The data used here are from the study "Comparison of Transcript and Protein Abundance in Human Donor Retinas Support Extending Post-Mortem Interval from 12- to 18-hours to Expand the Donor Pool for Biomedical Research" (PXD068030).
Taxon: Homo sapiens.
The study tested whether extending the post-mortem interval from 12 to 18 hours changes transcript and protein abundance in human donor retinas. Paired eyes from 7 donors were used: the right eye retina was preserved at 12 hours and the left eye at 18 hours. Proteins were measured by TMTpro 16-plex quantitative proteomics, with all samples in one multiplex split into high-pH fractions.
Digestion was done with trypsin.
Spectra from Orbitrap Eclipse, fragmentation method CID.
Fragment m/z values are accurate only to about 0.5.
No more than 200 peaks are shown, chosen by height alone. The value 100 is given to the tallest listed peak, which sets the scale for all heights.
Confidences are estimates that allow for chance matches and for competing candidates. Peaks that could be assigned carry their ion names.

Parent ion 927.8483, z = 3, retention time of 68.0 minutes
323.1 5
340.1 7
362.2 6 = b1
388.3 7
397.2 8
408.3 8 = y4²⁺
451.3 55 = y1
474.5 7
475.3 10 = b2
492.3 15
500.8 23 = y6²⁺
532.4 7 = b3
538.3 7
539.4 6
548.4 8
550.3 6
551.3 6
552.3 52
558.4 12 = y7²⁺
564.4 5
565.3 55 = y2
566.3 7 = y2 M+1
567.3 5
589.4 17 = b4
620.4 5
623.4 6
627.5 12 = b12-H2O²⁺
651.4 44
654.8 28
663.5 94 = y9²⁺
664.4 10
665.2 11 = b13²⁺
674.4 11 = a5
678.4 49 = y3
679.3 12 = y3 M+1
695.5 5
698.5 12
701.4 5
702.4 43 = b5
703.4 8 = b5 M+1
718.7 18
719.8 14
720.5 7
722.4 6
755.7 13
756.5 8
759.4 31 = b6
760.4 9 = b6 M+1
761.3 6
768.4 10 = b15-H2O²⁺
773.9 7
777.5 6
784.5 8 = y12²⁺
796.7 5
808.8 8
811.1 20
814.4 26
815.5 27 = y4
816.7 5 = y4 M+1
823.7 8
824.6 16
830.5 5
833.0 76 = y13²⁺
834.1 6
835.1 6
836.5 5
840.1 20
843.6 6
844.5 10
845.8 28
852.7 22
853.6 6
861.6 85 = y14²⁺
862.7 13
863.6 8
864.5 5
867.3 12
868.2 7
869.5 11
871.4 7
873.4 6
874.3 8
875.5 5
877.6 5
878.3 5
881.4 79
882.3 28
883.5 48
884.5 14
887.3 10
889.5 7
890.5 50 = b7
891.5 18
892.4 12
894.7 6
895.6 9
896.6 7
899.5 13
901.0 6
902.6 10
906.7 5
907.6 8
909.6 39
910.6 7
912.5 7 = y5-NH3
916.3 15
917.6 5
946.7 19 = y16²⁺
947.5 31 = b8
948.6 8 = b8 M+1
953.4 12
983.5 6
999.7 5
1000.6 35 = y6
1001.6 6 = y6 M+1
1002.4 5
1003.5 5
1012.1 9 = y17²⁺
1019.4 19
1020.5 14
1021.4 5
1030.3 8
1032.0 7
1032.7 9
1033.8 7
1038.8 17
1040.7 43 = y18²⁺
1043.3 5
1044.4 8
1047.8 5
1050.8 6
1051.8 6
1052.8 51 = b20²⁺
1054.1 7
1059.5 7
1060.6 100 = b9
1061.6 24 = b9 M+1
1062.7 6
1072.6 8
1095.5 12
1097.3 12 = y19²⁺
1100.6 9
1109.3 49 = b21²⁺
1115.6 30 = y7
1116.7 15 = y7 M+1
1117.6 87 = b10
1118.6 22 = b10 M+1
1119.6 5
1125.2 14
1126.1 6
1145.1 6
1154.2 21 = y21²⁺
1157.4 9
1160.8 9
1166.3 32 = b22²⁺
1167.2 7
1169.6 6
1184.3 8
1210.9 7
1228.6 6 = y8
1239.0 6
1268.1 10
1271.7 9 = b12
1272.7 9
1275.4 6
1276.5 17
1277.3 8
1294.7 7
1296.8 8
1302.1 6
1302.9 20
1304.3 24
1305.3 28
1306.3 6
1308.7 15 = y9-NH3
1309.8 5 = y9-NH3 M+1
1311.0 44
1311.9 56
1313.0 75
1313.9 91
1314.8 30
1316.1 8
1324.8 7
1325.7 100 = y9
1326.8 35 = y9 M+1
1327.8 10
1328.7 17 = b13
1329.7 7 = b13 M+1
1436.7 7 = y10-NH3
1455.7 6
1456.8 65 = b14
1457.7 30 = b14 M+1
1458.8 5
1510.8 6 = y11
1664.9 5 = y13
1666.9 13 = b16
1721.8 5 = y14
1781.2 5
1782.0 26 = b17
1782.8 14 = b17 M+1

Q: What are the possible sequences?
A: (+304.21)-GLGGIGMGLGPGGQPIDANHLNK(+304.21), 99%